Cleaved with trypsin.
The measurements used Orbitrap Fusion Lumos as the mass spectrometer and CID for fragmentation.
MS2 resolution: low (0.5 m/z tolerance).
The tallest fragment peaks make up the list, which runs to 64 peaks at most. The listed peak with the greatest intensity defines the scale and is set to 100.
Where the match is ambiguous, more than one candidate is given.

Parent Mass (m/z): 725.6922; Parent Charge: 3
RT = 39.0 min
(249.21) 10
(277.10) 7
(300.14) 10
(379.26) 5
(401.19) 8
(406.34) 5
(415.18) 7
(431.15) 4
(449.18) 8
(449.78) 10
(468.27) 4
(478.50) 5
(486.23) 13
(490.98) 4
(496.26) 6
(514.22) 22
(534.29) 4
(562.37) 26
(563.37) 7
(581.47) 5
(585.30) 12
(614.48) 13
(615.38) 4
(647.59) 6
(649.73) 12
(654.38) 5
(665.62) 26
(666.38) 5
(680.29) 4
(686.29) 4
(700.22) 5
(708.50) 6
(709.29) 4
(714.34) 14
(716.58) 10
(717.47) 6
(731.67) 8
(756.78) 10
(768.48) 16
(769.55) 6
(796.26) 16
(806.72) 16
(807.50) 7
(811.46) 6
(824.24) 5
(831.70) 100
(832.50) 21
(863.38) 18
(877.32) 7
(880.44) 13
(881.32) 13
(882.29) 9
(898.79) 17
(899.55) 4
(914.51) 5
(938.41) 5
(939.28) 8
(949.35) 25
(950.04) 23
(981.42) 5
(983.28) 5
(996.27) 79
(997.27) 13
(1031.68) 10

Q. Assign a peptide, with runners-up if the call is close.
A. LADDVAEYATVESPPKQEGR - 0.99

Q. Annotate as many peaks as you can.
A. 831.70 y15++ | 996.27 y18++ | 514.22 b5+ | 796.26 y14++ | 714.34 y6+ or b7+ | 880.44 y8-H2O+ | 486.23 a5+ | 614.48 y11++ | 585.30 b6+ | 649.73 y12++ | 1031.68 y19++ | 300.14 b3+ | 449.78 y8++ | 877.32 b8+ | 415.18 b4+ | 496.26 b5-H2O+ | 811.46 y7+ | 938.41 y17++ | 406.34 y7++ | 686.29 a7+

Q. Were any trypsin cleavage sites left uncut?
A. Yes; the enzyme missed 1, after K16.

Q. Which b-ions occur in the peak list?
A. b3, b4, b5, b6 and b8.